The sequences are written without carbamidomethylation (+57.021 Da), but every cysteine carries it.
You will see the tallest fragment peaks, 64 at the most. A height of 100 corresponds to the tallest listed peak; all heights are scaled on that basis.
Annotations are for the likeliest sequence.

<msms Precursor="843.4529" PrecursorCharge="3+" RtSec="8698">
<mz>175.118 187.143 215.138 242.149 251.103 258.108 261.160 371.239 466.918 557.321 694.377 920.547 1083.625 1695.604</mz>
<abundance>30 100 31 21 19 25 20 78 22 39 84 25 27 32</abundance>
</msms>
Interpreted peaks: {"175.118": "y1 +R", "371.239": "y3 +PV", "557.321": "y4 +W", "694.377": "y5 +H", "920.547": "y7 +LI", "215.138": "b2 +TL", "187.143": "a2", "242.149": "int. LQ", "258.108": "int. QE"}
First choice: TLQELQLDYLDLYLIHWPVR
Posterior probability: 0.90
Runners-up: none
Bonds covered: 6 of 19
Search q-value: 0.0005
Protein: NADP-dependent oxidoreductase domain-containing protein (LOC100792657, A0A0R0KKR3)
Observed mass: 2527.337 Da
Order taken from the database: T1-L2, Q3-Y13, P18-V19

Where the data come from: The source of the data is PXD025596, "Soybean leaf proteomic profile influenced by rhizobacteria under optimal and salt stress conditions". The sample was prepared from Glycine max. Soybean seeds were inoculated with the rhizobacteria Rhizobium sp. SL42, Hydrogenophaga sp. SL48, or both, with or without Bradyrhizobium japonicum, and grown under optimal or 150 mM NaCl conditions. Leaf proteomes were compared between inoculated and control plants to study growth promotion and salt stress responses. Sample details: material: leaf; setting: growth chamber, vermiculite; time: 28 days after planting. Proteins were subjected to digestion with trypsin. MS/MS acquired on Q Exactive HF.